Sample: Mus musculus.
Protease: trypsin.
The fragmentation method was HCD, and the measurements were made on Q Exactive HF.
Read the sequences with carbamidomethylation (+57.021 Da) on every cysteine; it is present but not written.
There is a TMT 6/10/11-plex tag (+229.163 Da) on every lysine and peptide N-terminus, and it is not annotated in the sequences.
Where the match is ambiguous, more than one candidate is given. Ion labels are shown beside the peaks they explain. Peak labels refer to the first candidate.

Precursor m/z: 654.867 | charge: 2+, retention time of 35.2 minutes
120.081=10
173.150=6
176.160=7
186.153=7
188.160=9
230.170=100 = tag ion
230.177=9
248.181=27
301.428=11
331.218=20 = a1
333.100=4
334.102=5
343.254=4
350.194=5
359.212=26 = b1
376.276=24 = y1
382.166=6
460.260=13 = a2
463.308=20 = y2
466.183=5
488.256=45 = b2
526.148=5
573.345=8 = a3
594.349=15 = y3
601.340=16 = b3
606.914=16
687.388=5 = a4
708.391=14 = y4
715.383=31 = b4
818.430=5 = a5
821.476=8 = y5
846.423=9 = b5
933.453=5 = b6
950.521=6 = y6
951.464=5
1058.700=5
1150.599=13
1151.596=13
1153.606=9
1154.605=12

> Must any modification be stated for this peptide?
Nope.

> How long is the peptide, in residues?
A total of 7 residues.

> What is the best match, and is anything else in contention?
  EELNMSK (confidence 0.99)